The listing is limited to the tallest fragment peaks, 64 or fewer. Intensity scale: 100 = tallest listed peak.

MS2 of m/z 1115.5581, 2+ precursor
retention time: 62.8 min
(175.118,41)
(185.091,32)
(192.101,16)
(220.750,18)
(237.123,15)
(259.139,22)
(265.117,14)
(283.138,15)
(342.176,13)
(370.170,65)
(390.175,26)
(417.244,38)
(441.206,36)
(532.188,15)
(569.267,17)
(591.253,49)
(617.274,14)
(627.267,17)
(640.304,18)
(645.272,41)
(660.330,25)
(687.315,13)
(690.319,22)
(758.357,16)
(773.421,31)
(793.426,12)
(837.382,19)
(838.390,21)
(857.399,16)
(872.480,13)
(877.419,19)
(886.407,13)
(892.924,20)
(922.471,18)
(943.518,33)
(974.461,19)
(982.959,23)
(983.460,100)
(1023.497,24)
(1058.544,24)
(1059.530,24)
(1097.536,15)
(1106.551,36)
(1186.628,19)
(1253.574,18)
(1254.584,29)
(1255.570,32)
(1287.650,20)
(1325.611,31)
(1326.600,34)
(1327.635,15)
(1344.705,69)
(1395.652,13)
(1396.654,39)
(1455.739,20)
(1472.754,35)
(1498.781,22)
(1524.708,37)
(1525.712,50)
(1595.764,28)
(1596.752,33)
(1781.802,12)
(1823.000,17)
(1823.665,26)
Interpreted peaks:
| m/z | ion |
|---|---|
| 175.118 | y1 |
| 417.244 | y3 |
| 660.330 | y5 |
| 872.480 | y7 |
| 943.518 | y8 |
| 1058.544 | y9 |
| 1186.628 | y10 |
| 1344.705 | y12 |
| 1472.754 | y13 |
| 793.426 | y14(2+) |
| 922.471 | y16(2+) |
| 1023.497 | y18(2+) |
| 645.272 | b6 |
| 758.357 | b7 |
| 886.407 | b8 |
| 1455.739 | y13-NH3 |
| 617.274 | a6 |
| 1106.551 | parent-H2O(2+) |
Possible sequences:
1. IASDEEIQGTKDAVIQDLER | 0.99
Modified residues: none
Formula: C93H156N26O37
Precursor mass error: -4.9 ppm
Share of listed intensity explained: 29%
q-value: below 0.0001
Protein: Palladin (PALLD, Q8WX93)
Location: 891-910
Order taken from the database: I1-A2, S3-D4, G9-T10, V14-I15, Q16-D17, L18-E19
Looks chimeric with: YTPSGQAGAAASESLFVSNHAY (2+), giving b2 265.117, y3 390.175, y5 591.253, y6 690.319, y7 837.382, y11 1253.574, y13 1395.652

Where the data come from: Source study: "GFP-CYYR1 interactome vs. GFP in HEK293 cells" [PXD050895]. Sample species: Homo sapiens. Enzyme: trypsin. Fragmentation by HCD; spectra measured on Q Exactive HF-X.